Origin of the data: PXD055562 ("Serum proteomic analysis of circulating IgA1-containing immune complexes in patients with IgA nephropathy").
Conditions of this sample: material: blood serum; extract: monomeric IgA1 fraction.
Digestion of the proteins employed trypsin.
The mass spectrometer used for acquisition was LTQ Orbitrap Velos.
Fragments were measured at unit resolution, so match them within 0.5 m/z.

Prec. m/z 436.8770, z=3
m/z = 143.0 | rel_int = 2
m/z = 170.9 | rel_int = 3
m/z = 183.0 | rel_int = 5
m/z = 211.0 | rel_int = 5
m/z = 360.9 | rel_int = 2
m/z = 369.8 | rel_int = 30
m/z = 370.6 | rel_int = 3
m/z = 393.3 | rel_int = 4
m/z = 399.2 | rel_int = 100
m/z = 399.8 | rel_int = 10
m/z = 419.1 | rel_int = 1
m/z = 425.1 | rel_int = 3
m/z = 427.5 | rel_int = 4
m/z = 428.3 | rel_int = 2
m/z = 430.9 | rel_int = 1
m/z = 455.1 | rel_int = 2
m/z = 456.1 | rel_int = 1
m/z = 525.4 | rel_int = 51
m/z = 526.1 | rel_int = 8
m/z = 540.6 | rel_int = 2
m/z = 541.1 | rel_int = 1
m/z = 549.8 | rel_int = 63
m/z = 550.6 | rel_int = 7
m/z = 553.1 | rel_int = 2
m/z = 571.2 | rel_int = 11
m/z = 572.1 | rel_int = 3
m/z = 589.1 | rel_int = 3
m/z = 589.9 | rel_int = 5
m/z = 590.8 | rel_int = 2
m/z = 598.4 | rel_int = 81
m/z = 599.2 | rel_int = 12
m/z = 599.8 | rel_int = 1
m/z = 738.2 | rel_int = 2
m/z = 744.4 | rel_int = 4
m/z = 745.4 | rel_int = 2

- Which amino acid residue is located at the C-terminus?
  It is lysine (K).

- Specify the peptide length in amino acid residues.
  12 amino acid residues.

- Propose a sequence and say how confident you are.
  - LPGCAEPWNHGK | confident, 99%

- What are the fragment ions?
  170.9 y3^2+ | 455.1 y4 | 738.2 y6 | 369.8 y6^2+ | 549.8 y10^2+ | 598.4 y11^2+ | 399.2 y11^3+ | 211.0 b2 | 571.2 b6 | 589.1 y11-H2O^2+ | 183.0 a2 | 456.1 y4 iso1 | 572.1 b6 iso1

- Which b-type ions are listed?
  b2 and b6.